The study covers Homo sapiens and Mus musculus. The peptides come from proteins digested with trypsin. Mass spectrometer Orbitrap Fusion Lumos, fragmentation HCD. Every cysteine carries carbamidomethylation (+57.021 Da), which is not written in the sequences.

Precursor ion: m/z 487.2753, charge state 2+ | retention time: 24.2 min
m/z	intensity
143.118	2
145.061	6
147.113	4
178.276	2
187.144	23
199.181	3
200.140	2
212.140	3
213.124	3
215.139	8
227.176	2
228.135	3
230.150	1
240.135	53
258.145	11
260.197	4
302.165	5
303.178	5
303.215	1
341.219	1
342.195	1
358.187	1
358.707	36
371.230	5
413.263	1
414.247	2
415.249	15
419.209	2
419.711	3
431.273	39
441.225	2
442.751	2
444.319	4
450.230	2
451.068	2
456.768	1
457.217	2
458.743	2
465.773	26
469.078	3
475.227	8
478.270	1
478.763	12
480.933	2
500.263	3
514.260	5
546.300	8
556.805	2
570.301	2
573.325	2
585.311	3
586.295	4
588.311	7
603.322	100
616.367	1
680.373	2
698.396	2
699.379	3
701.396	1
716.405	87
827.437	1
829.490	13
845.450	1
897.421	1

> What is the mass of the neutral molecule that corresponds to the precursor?
The expression (m/z − 1.00728) × 2 evaluates to 972.536 Da.

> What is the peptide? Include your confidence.
(+43.01)-TILGDQRK
Confidence in the match: very likely, 90%

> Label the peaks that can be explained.
603.32 = y5; 716.41 = y6; 240.14 = b2-H2O; 431.27 = y3; 358.71 = y6^2; 415.25 = y7^2; 829.49 = y7; 478.76 = p-NH3^2; 258.15 = b2; 546.30 = y4; 145.06 = b1; 302.17 = y5^2; 371.23 = b3; 586.30 = y5-NH3; 147.11 = y1; 699.38 = y6-NH3; 199.18 = internal-IL-CO; 585.31 = y5-H2O; 698.40 = y6-H2O; 227.18 = internal-IL; 457.22 = internal-GDQR; 414.25 = y3-NH3; 478.27 = p-H2O^2; 230.15 = a2; 303.22 = y2; 413.26 = y3-H2O; 827.44 = b7

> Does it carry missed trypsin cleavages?
1, C-terminal to R7.

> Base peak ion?
For m/z 603.322, the assignment is y5: the last 5 residues (GDQRK), charge 1+.

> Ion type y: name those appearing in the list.
y1, y2, y3, y4, y5, y6 and y7.